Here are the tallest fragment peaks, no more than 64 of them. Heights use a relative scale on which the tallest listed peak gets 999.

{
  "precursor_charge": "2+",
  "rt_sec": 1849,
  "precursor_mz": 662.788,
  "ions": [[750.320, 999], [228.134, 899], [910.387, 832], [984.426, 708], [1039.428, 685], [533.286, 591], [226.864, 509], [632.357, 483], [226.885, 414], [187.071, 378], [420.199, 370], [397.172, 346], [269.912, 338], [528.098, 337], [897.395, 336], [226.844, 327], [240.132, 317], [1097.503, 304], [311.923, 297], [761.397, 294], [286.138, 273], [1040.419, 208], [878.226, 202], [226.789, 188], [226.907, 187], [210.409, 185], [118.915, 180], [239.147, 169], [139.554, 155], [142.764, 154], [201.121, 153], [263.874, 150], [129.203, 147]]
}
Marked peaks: {"420.199": "y3", "533.286": "y4", "632.357": "y5", "761.397": "y6", "910.387": "y7", "1039.428": "y8", "187.071": "b2", "286.138": "b3", "397.172": "b4-H2O"}
What it could be:
1. EGVEC[+45.9877]EVINMR: 99%
Modified residues: methylthio (MMTS) blocking on C5 | Monoisotopic mass: 1323.5621 Da | Matched intensity: 35% | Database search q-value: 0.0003 | Source protein: Pyruvate dehydrogenase E1 component subunit beta, mitochondrial (PDHB, P11177) | Organism: Homo sapiens

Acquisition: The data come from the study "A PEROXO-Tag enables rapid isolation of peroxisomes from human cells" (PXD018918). This one is from Homo sapiens. Experimental condition: strain: HEK293T; material: peroxisome immunoprecipitate; extract: anti-HA immunoprecipitation (PEROXO-IP); pool: Control-PEROXO and HA-PEROXO cells combined, high pH fractionated. Digestion protease: trypsin. The peptide ions were fragmented by HCD; the mass spectrometer was Q Exactive HF-X.